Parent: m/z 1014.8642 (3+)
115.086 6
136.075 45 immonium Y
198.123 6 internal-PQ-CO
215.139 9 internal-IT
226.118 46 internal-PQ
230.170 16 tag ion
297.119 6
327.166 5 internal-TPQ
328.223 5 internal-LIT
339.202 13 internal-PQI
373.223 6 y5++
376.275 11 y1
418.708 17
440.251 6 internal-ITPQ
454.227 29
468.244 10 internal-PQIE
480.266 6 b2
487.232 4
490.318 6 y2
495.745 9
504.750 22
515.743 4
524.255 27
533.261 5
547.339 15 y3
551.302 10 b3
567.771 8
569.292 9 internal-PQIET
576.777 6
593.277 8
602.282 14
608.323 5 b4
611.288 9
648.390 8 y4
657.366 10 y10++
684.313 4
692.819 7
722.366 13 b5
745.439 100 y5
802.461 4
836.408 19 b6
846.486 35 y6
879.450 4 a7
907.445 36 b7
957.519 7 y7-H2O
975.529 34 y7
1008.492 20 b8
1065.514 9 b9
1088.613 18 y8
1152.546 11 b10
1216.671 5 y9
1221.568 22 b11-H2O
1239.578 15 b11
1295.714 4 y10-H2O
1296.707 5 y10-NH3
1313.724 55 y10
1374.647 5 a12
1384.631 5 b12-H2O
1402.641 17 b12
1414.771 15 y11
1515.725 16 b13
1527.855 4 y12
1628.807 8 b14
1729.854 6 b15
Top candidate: (+229.16)-SYAGNNATGSSYLITPQIETPTGNK(+229.16)
Posterior probability: 0.99
Alternative assignments: none
Precursor error: -0.1 ppm; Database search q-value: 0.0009; Observed mass: 3041.571 Da; Cleavage: one end was not made by the enzyme; Residues the ladder does not order: S1-Y2

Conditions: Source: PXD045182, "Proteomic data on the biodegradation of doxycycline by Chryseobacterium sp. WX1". The sample was taken from Chryseobacterium sp. P567. Sample conditions: strain: WX1; material: cells; time: 24 h; medium: doxycycline degradation medium. Proteins were cut into peptides with trypsin. Recorded with HCD fragmentation (instrument: Orbitrap Exploris 480).